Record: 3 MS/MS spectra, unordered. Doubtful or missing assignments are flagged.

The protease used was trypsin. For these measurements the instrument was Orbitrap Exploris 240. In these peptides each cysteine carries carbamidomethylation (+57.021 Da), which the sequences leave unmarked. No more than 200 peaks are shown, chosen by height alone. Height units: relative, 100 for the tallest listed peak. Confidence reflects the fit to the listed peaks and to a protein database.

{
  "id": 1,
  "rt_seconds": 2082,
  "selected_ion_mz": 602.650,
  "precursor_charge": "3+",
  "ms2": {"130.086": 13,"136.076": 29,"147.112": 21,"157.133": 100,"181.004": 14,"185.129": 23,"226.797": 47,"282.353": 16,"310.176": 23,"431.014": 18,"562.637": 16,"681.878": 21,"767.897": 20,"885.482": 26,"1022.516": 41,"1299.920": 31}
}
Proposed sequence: none found
Measured neutral mass: 1804.928 Da

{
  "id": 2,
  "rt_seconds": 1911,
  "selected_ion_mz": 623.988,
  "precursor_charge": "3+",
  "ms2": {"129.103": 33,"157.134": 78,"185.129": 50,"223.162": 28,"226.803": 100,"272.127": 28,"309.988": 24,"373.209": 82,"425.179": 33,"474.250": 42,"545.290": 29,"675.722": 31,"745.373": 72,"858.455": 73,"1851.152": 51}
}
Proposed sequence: AIAAEAGVDDVLAEATPEK
Chance of being right: 0.90
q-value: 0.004; Measured neutral mass: 1868.942 Da; Cleavage: one end was not made by the enzyme
Assignments: 373.21: y3, 474.25: y4, 545.29: y5, 745.37: y7, 858.46: y8, 185.13: b2, 129.10: y1-H2O, 157.13: a2

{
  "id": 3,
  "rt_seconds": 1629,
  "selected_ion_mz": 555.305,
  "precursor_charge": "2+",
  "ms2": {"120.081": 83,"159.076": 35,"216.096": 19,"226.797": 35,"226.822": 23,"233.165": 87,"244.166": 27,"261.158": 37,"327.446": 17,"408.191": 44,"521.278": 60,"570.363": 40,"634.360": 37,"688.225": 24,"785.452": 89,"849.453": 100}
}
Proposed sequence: LFSQLIGM[Oxidation]GK
Chance of being right: 0.90
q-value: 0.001; Measured neutral mass: 1108.595 Da
Assignments: 408.19: y4, 521.28: y5, 634.36: y6, 849.45: y8, 261.16: b2, 570.36: y6-CH4SO, 785.45: y8-CH4SO, 233.17: a2, 120.08: imm(F)